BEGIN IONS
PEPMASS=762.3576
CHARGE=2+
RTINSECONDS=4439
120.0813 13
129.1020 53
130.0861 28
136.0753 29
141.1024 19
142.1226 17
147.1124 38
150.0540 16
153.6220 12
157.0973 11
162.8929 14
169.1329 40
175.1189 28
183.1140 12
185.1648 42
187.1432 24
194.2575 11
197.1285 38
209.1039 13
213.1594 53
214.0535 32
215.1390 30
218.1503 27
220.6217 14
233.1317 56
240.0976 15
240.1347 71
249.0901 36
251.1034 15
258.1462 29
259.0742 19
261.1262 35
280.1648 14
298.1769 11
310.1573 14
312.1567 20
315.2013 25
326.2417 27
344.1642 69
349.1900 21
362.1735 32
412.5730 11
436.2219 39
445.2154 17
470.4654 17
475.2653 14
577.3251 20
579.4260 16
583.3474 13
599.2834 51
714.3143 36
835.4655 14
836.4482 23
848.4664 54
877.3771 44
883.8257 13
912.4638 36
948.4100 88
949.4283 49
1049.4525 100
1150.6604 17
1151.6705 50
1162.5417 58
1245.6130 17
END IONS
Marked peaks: {"y1-H2O": 129.1020, "y1-NH3": 130.0861, "Imm-Y": 136.0753, "y1": 147.1124, "a2": 187.1432, "b2-H2O": 197.1285, "b2": 215.1390, "y2": 218.1503, "b3-CH4SO": 298.1769, "b3-H2O": 344.1642, "y3": 349.1900, "b3": 362.1735, "y4": 436.2219, "b4": 475.2653, "b6-CH4SO": 583.3474, "y5": 599.2834, "y6": 714.3143, "y7": 877.3771, "y8": 948.4100, "y9": 1049.4525, "y10": 1162.5417}
Proposed peptide: ITM[+15.9949]LTAYDYSMAK
Match probability: 0.99
Modifications: oxidation on M3
Monoisotopic mass: 1522.7048 Da
Precursor mass error: -2.7 ppm
Explained intensity: 44%
Backbone bonds with an ion: 11 of 12
Neutral mass: 1522.701 Da
Order not fixed by the main ion series: I1-T2

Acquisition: Recorded for this sample: organism: Clostridium kluyveri-dominated enrichment culture; material: cell pellet; medium: mineral medium. The proteins underwent trypsin digestion. Note that the data were acquired on Q Exactive with HCD fragmentation.